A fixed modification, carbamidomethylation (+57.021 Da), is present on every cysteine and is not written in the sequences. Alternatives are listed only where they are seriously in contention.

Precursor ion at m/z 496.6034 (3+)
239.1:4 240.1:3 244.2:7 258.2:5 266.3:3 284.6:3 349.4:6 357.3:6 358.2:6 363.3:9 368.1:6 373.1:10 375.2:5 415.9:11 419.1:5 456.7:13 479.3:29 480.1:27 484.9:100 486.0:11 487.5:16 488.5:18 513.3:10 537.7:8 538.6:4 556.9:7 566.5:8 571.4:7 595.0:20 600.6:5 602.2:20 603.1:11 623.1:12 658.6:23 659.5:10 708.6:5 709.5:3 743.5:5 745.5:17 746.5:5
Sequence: DGKLVSE[+14.0157]SSDVLPK (good)
Theoretical neutral mass: 1486.7879 Da; Explained intensity: 30%; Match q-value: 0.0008; Taxon: Homo sapiens; Observed mass: 1486.788 Da; Residues the ladder does not order: D1-G2, K3-V5, S6-E7, D10-V11, P13-K14
Peak assignments:
m/z 658.6: y12(2+)
m/z 488.5: y9(2+)
m/z 745.5: y7
m/z 623.1: b12(2+)
m/z 415.9: b8(2+)
m/z 513.3: b5
m/z 373.1: y7(2+)
m/z 363.3: b7-H2O(2+)
m/z 566.5: b11(2+)
m/z 244.2: y2
m/z 571.4: y5
m/z 357.3: y3
m/z 743.5: b7
m/z 746.5: y7 iso1

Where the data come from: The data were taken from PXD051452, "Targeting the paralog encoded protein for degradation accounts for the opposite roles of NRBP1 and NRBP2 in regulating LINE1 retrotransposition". Organism of origin: Homo sapiens. Conditions of this sample: strain: MCF-7; material: cells; extract: immunoprecipitate, in-gel trypsin digest. Digestion was done with trypsin. Fragment tolerance: 0.5 m/z.